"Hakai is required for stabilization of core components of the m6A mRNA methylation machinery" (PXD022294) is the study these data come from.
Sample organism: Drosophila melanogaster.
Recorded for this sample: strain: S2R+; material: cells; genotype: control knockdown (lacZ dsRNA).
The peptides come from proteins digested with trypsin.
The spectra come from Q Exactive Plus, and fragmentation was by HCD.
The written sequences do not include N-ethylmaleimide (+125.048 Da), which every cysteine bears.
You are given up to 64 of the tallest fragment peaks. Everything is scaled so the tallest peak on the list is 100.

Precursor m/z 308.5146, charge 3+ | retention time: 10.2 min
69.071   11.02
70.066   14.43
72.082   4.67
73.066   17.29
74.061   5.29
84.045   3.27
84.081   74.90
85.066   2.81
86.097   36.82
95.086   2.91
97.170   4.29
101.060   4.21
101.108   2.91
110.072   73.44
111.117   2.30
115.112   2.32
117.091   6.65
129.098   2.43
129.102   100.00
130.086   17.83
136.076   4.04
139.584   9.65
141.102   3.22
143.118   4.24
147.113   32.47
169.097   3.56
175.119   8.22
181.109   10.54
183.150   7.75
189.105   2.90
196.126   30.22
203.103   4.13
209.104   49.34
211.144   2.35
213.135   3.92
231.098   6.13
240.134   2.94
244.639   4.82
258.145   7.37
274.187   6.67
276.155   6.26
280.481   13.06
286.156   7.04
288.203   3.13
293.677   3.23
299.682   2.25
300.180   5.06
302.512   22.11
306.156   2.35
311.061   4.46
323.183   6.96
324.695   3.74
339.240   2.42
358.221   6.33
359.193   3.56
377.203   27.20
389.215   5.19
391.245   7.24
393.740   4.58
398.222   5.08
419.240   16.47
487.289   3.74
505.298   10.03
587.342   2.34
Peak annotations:
* 147.113 = y1 +K
* 74.061 = y1++
* 276.155 = y2 +E
* 377.203 = y3 +T
* 189.105 = y3++
* 505.298 = y4 +K
* 358.221 = y6++ +PI
* 393.740 = y7++ +A
* 209.104 = b2 +HA
* 306.156 = b3 +P
* 419.240 = b4 +I
* 324.695 = b6++ +KT
* 389.215 = b7++ +E
* 129.102 = y1-H2O
* 130.086 = y1-NH3
* 258.145 = y2-H2O
* 359.193 = y3-H2O
* 487.289 = y4-H2O
* 244.639 = y4-NH3++
* 181.109 = a2
* 391.245 = a4
* 302.512 = parent-H2O+++
* 141.102 = internal AP-CO
* 169.097 = internal AP
* 183.150 = internal PI-CO
* 203.103 = internal TE-CO
* 211.144 = internal PI
* 231.098 = internal TE
* 339.240 = internal PIK
* 70.066 = imm(P)
* 84.045 = imm(E-H2O)
* 84.081 = imm(K-NH3)
* 86.097 = imm(L/I)
* 101.108 = imm(K)
* 110.072 = imm(H)
Top hit: HAPIKTEK
Confidence in the match: confident, 99%
PTMs: none
Calculated monoisotopic mass: 922.5236 Da
Error: -1.8 ppm
Explained intensity: 76%
Cleavages seen: 7 of 7
Measured neutral mass: 922.522 Da